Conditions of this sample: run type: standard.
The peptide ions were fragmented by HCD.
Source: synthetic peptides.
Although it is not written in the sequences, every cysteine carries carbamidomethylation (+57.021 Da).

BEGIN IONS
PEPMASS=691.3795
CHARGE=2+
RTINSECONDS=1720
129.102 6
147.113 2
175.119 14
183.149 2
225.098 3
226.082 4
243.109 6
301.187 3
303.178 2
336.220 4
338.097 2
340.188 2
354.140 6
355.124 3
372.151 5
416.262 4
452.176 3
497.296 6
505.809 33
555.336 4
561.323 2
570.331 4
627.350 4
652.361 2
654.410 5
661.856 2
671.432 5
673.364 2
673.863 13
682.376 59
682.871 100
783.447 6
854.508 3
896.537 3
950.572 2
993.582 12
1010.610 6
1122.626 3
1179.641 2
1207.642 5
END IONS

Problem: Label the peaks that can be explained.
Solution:
y1 175.119
y2 303.178
y3 416.262
y5 671.432
y5++ 336.220
y8 1010.610
y8++ 505.809
y9++ 570.331
y10++ 627.350
b2 243.109
b3 372.151
b10 1207.642
y4-NH3 555.336
y5-NH3 654.410
y6-NH3 783.447
y7-NH3 896.537
y8-NH3 993.582
y8-NH3++ 497.296
y9-NH3 1122.626
y9-H2O++ 561.323
b2-H2O 225.098
b2-NH3 226.082
b3-H2O 354.140
b3-NH3 355.124
b4-NH3 452.176
a10 1179.641
prec-H2O++ 682.376
prec-NH3++ 682.871
internal EPL 340.188

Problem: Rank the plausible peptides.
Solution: QNEPLEVRLQR
Posterior probability: 99%

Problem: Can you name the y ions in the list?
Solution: y1, y2, y3, y5, y8, y9 and y10.

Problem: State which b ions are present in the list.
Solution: b2, b3 and b10.